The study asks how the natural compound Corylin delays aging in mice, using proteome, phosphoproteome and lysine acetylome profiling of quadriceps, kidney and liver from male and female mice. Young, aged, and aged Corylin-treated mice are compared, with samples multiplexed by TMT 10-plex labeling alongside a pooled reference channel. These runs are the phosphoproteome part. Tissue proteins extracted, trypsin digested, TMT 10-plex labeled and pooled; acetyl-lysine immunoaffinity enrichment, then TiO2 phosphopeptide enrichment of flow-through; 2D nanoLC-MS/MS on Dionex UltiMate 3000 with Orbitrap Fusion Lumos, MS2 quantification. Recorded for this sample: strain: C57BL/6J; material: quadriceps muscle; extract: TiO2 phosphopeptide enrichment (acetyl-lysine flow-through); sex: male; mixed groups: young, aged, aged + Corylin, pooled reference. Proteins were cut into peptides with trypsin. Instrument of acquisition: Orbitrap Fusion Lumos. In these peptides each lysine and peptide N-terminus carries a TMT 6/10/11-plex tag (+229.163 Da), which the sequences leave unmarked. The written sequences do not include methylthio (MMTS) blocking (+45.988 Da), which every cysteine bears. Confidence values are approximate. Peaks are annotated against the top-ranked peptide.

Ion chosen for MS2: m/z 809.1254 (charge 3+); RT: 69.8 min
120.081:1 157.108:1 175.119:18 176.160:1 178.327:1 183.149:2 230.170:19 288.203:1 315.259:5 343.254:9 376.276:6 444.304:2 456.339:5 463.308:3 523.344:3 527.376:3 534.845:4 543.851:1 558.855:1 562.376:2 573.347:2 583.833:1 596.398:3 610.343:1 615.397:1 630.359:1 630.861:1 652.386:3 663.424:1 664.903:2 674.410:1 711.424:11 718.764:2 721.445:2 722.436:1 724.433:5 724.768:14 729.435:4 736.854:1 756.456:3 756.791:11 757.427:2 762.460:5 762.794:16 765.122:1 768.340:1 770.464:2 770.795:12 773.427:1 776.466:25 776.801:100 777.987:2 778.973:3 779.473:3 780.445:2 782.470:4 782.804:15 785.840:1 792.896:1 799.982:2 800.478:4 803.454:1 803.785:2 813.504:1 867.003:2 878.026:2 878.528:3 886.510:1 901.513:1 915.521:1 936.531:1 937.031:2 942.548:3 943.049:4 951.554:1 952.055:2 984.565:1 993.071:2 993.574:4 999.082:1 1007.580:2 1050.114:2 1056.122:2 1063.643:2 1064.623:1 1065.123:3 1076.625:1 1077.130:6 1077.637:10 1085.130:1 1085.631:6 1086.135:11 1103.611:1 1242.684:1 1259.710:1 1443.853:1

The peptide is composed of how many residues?
16 residues in total.

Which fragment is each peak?
y_1	175.119
y_3	444.304
y_4	573.347
y_6	773.427
y_7	886.510
y_10	1259.710
y_10²⁺	630.359
b_1	343.254
b_2	456.339
b_3	527.376
b_6²⁺	583.833
y_1-H2O	157.108
y_10-NH3	1242.684
y_11-H2O²⁺	799.982
y_11-NH3²⁺	800.478
y_14-H3PO4²⁺	936.531
y_15-H3PO4²⁺	993.071
b_4-H3PO4	596.398
b_5-H3PO4	711.424
b_6-H3PO4²⁺	534.845
b_8-H3PO4²⁺	664.903
b_9-H3PO4²⁺	721.445
b_10-H3PO4²⁺	777.987
b_11-H3PO4²⁺	813.504
b_12-H3PO4²⁺	878.026
b_13-H3PO4²⁺	942.548
b_14-H3PO4²⁺	999.082
a_1	315.259
precursor-H3PO4³⁺	776.466
precursor-NH3³⁺	803.454
cleaved tag	230.170
y_10²⁺ isotope	630.861
precursor-NH3³⁺ isotope	803.785
b_12-H3PO4²⁺ isotope	878.528
y_14-H3PO4²⁺ isotope	937.031
b_13-H3PO4²⁺ isotope	943.049
y_15-H3PO4²⁺ isotope	993.574

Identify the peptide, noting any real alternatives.
#1 ILAS(ph)DKPYILAEELRR, 0.99

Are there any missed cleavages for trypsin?
1, C-terminal to R15.

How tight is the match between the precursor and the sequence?
The calculated value is m/z 809.1255, and the resulting error is -0.2 ppm.

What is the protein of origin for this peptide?
Alpha-actinin-2 (Actn2, Q9JI91), residues 837 to 852.

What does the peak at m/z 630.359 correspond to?
At m/z 630.359 the ion is y_10²⁺, which denotes the last 10 residues (PYILAEELRR), charge 2+.